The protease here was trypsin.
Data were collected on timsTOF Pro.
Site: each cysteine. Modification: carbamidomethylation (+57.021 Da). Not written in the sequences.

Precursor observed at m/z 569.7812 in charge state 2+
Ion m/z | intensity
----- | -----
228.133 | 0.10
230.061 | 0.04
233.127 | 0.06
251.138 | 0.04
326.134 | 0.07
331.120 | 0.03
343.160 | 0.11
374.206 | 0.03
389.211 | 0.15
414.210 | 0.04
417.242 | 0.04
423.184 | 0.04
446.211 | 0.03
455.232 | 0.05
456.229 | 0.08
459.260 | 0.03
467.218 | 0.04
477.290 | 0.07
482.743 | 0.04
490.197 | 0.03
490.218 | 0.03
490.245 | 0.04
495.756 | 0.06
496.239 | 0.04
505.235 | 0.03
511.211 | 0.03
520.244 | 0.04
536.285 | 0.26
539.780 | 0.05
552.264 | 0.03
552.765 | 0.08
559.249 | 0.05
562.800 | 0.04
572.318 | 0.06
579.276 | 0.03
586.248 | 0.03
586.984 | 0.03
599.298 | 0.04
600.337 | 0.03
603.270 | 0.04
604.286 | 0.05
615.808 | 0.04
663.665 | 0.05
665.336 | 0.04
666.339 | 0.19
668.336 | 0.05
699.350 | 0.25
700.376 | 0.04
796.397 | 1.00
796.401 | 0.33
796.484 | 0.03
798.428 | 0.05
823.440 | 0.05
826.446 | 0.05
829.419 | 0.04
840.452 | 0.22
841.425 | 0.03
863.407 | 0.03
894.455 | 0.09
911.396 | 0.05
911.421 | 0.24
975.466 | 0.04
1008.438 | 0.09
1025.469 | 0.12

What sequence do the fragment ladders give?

The precursor m/z of 569.7812 at charge 2+ translates to a neutral mass of 1137.548 Da.

From a start of water plus a proton (19.018), the y ions read from the C-terminal end:
y ion 389.211: +370.193 = a gap, left open
y ion 536.285: +147.074 = F
y ion 699.350: +163.065 = Y
y ion 796.397: +97.047 = P
y ion 911.421: +115.024 = D
y ion 1025.469: +114.048 = N
Delta mass, final y ion to intact peptide (MH+): 113.09 = L/I

Take a proton (1.007) as the start and read the b series from the N-terminus:
b2 228.133: +227.126 = a mass that would fit A + R, or L/I + N, or Q + V
b3 343.160: +115.027 = D
b5 603.270: +260.110 = a mass that would fit L/I + M(+15.99), or P + Y

These singly charged ions give only part of the sequence: LNDPYF[gap 370.193]. Leu and Ile weigh the same, so both are written L.

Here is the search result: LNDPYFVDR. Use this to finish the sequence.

370.193 Da is VDR, whose residues add up to 370.196.
The whole peptide comes to 1137.545 Da, against 1137.548 measured.

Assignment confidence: 0.99
Fragment annotation:
228.133  b2
326.134  b3-NH3
343.160  b3
389.211  y3
423.184  b4-NH3
536.285  y4
586.248  b5-NH3
603.270  b5
699.350  y5
796.397  y6
911.421  y7
1008.438  y8-NH3
1025.469  y8